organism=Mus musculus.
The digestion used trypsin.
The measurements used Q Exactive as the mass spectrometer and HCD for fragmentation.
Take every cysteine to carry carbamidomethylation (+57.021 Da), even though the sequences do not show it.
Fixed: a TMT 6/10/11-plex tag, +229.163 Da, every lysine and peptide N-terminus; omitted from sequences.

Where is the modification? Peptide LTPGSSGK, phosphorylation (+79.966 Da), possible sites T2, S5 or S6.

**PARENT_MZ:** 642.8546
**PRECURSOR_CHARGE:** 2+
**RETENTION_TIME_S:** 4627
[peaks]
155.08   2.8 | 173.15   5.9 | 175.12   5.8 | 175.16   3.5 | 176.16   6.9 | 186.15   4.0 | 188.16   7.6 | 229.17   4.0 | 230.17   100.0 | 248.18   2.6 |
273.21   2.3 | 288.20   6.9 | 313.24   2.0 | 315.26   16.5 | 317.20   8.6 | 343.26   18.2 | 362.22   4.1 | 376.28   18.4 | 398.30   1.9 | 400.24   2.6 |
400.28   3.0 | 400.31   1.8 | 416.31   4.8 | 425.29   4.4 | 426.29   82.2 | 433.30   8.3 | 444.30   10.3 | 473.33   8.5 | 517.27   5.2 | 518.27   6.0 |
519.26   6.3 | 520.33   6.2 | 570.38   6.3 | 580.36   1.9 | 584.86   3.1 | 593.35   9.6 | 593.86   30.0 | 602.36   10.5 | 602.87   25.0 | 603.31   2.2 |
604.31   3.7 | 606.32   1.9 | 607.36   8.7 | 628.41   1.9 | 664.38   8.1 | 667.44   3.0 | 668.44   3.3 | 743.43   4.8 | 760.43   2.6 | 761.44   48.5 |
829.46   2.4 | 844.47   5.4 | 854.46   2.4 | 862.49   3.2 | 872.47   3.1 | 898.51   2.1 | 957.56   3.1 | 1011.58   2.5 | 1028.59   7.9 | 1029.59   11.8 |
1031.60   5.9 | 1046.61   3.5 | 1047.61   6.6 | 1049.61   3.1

Checked against y4 at 607.36, y5 at 664.38 and y6 at 761.44: T2 fits, no fit for S5. The assignment to T2 agrees with y4 at 607.36, y5 at 664.38 and y6 at 761.44, while the assignment to S6 does not. The modification is placed on T2, which gives LT[+79.9663]PGSSGK.

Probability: 99%
Ion assignments: 155.08 -> internal PG, 230.17 -> cleaved tag, 315.26 -> a1, 343.26 -> b1, 376.28 -> y1, 426.29 -> b2-H3PO4, 433.30 -> y2, 520.33 -> y3, 580.36 -> b4-H3PO4, 593.86 -> precursor-H3PO4++, 603.31 -> b3-H2O, 607.36 -> y4, 664.38 -> y5, 743.43 -> y6-H2O, 761.44 -> y6, 844.47 -> y7-H3PO4